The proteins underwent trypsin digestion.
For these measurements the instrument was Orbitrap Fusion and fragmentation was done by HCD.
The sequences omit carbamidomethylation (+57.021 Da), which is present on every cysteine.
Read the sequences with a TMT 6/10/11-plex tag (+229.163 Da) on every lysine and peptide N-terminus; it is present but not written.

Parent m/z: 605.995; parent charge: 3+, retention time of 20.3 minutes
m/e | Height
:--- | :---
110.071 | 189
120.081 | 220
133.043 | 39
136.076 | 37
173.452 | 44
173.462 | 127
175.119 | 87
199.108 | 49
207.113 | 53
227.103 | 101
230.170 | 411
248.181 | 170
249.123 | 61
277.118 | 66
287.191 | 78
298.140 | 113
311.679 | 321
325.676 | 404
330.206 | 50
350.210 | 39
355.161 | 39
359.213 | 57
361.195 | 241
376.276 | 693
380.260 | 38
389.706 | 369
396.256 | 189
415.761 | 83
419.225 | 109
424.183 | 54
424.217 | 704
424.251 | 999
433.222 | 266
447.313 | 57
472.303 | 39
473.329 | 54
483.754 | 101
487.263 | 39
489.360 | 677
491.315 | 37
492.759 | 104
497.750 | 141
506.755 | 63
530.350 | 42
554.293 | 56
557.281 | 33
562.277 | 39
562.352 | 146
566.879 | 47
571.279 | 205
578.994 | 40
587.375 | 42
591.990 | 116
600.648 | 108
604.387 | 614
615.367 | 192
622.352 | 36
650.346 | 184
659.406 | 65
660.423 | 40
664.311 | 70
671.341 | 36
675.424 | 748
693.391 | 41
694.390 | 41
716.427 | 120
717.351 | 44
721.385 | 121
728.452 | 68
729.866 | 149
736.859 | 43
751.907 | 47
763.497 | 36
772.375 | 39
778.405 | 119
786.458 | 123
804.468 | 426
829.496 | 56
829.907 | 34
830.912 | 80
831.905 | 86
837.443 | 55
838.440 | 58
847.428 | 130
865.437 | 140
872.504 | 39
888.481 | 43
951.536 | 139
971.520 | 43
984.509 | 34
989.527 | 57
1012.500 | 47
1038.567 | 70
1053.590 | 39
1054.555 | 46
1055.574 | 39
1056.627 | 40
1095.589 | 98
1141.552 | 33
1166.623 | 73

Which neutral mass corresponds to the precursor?
The m/z less the proton mass (1.00728), all multiplied by 3, is 1814.963 Da.

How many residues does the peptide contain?
13 residues long.

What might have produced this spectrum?
GHPEAGSFEADLK
Confidence in the match: 99%

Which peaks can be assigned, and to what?
110.07	H immonium
120.08	F immonium
199.11	int. PE-CO
227.10	int. PE
230.17	intact tag
249.12	int. FE-CO
277.12	int. FE
287.19	b(1)
298.14	int. PEA
325.68	b(4)(2+)
355.16	int. PEAG
361.20	b(5)(2+)
376.28	y(1)
389.71	b(6)(2+)
396.26	a(2)
424.22	b(7)-H2O(2+)
424.25	b(2)
433.22	b(7)(2+)
489.36	y(2)
497.75	b(8)-H2O(2+)
506.76	b(8)(2+)
562.28	b(9)-H2O(2+)
571.28	b(9)(2+)
604.39	y(3)
622.35	a(4)
650.35	b(4)
664.31	b(11)(2+)
675.42	y(4)
693.39	a(5)
721.39	b(5)
778.41	b(6)
786.46	y(5)-H2O
804.47	y(5)
837.44	a(7)
838.44	a(7) isotope
847.43	b(7)-H2O
865.44	b(7)
951.54	y(6)
984.51	a(8)
1012.50	b(8)
1038.57	y(7)
1095.59	y(8)
1141.55	b(9)
1166.62	y(9)